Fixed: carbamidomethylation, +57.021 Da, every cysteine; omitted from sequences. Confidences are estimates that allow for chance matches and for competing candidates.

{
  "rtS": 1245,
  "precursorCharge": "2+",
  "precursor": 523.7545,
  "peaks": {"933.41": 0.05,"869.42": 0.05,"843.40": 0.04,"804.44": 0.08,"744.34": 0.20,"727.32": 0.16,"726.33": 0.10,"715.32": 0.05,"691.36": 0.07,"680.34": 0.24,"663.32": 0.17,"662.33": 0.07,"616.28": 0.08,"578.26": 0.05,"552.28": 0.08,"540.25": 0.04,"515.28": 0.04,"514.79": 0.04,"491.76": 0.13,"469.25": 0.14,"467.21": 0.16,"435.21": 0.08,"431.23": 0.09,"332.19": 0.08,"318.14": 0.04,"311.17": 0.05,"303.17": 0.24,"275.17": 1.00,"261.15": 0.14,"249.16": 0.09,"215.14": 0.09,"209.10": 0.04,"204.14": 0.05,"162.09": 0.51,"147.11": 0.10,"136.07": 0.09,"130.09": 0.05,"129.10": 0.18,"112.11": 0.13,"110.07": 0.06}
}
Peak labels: no ion series assigned
Possible peptides: no reliable match

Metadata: Sample organism: Flavobacterium johnsoniae UW101. Sample details: strain: UW101; material: soluble fraction; extract: SDS-PAGE gel bands, trypsin digest. The sample was digested using trypsin. The mass spectrometer was Orbitrap Fusion Lumos.